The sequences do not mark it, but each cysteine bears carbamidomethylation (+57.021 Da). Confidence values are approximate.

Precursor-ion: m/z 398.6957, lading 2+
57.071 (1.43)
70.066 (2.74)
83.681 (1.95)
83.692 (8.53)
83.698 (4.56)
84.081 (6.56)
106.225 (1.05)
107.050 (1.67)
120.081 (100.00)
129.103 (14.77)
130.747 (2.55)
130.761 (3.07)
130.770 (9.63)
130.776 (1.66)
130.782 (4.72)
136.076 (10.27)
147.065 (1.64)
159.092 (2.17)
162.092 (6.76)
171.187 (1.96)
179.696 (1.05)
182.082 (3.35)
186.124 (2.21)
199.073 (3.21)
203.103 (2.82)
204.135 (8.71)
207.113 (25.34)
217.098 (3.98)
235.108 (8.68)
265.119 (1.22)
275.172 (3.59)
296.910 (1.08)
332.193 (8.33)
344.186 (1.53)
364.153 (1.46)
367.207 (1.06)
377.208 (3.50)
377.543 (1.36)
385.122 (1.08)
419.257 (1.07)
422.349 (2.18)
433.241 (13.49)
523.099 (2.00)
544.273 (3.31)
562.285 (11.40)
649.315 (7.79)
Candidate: FSETGAGK
Probability: 0.99
Formula: C34H53N9O13 | Mass error: +0.7 ppm | Intensity explained: 70% | Precursor neutral mass: 795.377 Da
Peak labels: 84.081: imm(K-17), 120.081: imm(F), 129.103: y1-18, 186.124: y2-18, 204.135: y2, 207.113: a2, 217.098: b2-18, 235.108: b2, 275.172: y3, 332.193: y4, 364.153: b3, 433.241: y5, 544.273: y6-18, 562.285: y6, 649.315: y7

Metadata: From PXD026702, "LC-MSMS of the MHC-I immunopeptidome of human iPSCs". Organism of origin: Homo sapiens. The peptides were measured without protease digestion. Tandem mass spectra were obtained on Q Exactive HF.